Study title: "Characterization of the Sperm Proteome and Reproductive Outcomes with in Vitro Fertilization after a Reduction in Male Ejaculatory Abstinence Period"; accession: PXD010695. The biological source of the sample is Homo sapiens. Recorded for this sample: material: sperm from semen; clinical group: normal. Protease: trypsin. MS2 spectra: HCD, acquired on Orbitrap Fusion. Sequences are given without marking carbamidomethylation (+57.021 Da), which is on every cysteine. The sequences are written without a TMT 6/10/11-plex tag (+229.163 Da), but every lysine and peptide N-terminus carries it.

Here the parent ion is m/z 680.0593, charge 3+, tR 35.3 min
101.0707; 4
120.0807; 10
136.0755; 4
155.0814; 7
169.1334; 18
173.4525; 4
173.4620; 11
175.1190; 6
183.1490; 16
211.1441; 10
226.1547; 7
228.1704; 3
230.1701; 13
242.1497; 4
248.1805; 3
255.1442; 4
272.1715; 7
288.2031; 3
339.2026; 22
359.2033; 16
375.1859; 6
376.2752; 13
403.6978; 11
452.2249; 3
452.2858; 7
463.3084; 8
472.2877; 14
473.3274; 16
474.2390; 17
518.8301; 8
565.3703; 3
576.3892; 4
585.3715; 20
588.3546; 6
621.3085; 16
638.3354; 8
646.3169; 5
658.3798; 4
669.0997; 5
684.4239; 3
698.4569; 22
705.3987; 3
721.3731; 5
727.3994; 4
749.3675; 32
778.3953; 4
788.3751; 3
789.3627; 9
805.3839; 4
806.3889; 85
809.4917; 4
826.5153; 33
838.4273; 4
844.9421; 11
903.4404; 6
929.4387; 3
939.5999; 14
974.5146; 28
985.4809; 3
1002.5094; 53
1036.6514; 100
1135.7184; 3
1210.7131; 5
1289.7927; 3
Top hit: EDFQGPVPLQLLLSPR
Posterior probability: 99%
Not ruled out: none
Modifications: only the fixed ones
Precursor mass error: +4.9 ppm
Backbone bonds with an ion: 14 of 15
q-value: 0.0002
Protein: Codanin-1 (CDAN1, Q8IWY9)
Taxon: Homo sapiens
Measured neutral mass: 2037.156 Da
Fragment matches: immonium Q 101.0707; immonium F 120.0807; internal GP 155.0814; y1 175.1190; internal PL-CO 183.1490; internal PL 211.1441; cleaved tag 230.1701; internal LQ 242.1497; y2-NH3 255.1442; y2 272.1715; internal PLQ 339.2026; y3 359.2033; internal PLQL 452.2858; y4 472.2877; b2 474.2390; y9++ 518.8301; internal PLQLL 565.3703; y5 585.3715; b3 621.3085; y6 698.4569; a4 721.3731; b4 749.3675; a5 778.3953; b5-H2O 788.3751; b5-NH3 789.3627; b5 806.3889; y7-NH3 809.4917; y7 826.5153; b6 903.4404; y8 939.5999; a7 974.5146; b7-NH3 985.4809; b7 1002.5094; y9 1036.6514; y10 1135.7184; y12 1289.7927